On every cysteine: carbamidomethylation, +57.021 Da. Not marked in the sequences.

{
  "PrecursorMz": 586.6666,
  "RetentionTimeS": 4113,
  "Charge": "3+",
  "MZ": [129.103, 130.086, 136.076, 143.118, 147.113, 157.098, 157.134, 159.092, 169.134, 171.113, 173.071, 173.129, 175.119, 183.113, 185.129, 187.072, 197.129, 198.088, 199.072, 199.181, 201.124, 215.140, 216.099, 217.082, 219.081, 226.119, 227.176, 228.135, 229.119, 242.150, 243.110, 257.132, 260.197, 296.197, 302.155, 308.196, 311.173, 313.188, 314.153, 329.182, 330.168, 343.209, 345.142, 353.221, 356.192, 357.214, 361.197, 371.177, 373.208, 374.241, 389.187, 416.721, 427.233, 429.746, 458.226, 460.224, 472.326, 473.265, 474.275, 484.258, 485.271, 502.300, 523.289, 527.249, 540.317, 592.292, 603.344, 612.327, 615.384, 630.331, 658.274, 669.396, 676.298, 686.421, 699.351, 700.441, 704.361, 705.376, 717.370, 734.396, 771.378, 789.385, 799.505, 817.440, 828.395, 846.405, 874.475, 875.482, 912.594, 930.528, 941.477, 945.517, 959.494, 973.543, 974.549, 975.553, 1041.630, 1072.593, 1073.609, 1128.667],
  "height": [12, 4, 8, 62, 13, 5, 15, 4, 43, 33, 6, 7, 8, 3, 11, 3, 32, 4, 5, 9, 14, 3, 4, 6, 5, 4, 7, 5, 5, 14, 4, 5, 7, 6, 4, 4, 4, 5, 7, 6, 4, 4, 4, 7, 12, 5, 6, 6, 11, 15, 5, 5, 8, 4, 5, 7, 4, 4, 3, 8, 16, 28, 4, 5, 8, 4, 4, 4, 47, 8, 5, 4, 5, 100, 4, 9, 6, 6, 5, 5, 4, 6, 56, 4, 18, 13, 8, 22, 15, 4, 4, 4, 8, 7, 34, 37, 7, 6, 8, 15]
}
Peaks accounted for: 129.103: y1-H2O; 130.086: y1-NH3; 143.118: a2; 147.113: y1; 157.134: IA-CO internal; 171.113: b2; 173.129: SL-CO internal; 183.113: SL-H2O internal; 185.129: IA internal; 198.088: QS-H2O internal; 199.072: SE-H2O internal; 199.181: II-CO internal; 201.124: SL internal; 216.099: QS internal; 217.082: SE internal; 219.081: MS internal; 227.176: II internal; 228.135: NL internal; 242.150: LQ internal; 243.110: QN internal; 260.197: y2; 302.155: b3; 308.196: y5 2+; 311.173: SLQ-H2O internal; 313.188: AIQ internal; 329.182: SLQ internal; 330.168: SEI internal; 345.142: QSE internal; 356.192: IQN internal; 357.214: y3-NH3; 361.197: a4; 371.177: b4-H2O; 374.241: y3; 389.187: b4; 427.233: AIQN internal; 458.226: LQSE internal; 460.224: MSLQ internal; 484.258: b5-H2O; 485.271: y4-NH3; 502.300: y4; 615.384: y5; 630.331: b6; 669.396: y6-NH3; 686.421: y6; 699.351: b7-H2O; 799.505: y7; 828.395: b8-H2O; 846.405: b8; 912.594: y8; 941.477: b9-H2O; 959.494: b9; 1041.630: y9; 1128.667: y10
Best match: AVMSLQSEIIAIQNLK, 99%
Modifications: none
Molecular formula: C77H136N20O24S
Calculated mass: 1756.9757 Da
Mass error: +1.3 ppm
Source protein: Alanine racemase (dadX, A0A6L9JLZ7)
Measured neutral mass: 1756.978 Da

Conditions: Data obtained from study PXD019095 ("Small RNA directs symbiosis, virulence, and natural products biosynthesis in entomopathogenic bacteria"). The sample was taken from Photorhabdus laumondii. Proteolysis was carried out with trypsin. The peptides were measured on Q Exactive.